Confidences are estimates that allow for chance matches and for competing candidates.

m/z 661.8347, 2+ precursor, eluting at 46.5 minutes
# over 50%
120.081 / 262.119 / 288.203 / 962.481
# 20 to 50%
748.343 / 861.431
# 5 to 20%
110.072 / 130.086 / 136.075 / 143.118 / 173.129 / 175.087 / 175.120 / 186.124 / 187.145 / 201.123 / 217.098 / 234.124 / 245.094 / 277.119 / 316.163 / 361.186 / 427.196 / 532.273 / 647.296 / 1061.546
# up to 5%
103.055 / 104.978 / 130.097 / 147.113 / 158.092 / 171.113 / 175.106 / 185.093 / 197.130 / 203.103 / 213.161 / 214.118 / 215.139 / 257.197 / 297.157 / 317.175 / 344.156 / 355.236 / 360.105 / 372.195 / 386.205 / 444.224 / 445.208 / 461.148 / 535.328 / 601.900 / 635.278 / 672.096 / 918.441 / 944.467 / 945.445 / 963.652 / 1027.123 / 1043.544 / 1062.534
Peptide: FNVTITDEDLR
Reliability: 99%
Next best: none found
Formula: C57H91N15O21; Theoretical neutral mass: 1321.6514 Da; Error: +2.6 ppm; Intensity explained: 82%; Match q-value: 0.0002; Neutral mass: 1321.655 Da; Order taken from the database: F1-N2, E8-D9
Fragment matches:
120.081,F immonium
262.119,b2
962.481,y8
288.203,y2
748.343,y6
861.431,y7
1061.546,y9
175.120,y1
245.094,b2-NH3
532.273,y4
234.124,a2
173.129,VT-CO internal
201.123,VT internal
187.145,TI-CO internal
186.124,NV-CO internal
361.186,b3
647.296,y5
444.224,b4-H2O
445.208,b4-NH3
461.148,TDED internal
945.445,y8-NH3
344.156,b3-NH3
214.118,NV internal
944.467,y8-H2O
386.205,y3-NH3
1043.544,y9-H2O
215.139,TI internal
158.092,y1-NH3
360.105,DED internal
197.130,TI-H2O internal

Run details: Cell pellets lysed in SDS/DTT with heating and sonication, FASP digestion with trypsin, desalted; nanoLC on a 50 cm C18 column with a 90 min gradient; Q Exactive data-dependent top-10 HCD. Sample details: organism: Treponema pedis; material: cell pellet. The proteins had been digested by trypsin. Source instrument: Q Exactive.